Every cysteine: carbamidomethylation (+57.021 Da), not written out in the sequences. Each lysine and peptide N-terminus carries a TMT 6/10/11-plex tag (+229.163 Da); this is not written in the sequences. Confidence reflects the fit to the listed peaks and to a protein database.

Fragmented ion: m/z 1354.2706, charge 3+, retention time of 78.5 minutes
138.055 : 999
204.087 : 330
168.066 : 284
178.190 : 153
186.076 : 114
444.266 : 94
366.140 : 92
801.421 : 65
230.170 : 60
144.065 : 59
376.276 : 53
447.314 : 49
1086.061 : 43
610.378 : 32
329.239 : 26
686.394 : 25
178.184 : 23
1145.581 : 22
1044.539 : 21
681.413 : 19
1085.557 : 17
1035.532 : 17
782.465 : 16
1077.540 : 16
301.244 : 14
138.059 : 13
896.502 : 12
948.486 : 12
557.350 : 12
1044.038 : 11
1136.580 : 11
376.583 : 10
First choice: VDLEDFENNTAYAK, glycosylated (about 1972 Da of glycan, composition uncertain), taking the precursor as the M+2 isotope peak
Conf.: 0.90
Measured neutral mass: 4059.790 Da
Ion assignments: 138.055 [HexNAc fragment]; 144.065 [HexNAc fragment]; 168.066 [HexNAc-2H2O]; 186.076 [HexNAc-H2O]; 204.087 [HexNAc]; 230.170 [whole tag]; 301.244 [a(1)]; 329.239 [b(1)]; 366.140 [HexHexNAc]; 376.276 [y(1)]; 444.266 [b(2)]; 447.314 [y(2)]; 557.350 [b(3)]; 610.378 [y(3)]; 681.413 [y(4)]; 686.394 [b(4)]; 782.465 [y(5)]; 801.421 [b(5)]; 896.502 [y(6)]; 948.486 [b(6)]; 1044.038 [Y0^2]; 1044.539 [Y0^2+i]; 1077.540 [b(7)]; 1145.581 [Y1^2]

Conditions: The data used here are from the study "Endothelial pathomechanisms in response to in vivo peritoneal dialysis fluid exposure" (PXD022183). organism=Homo sapiens. Enzyme used for proteolysis: trypsin. Acquired on Q Exactive with HCD.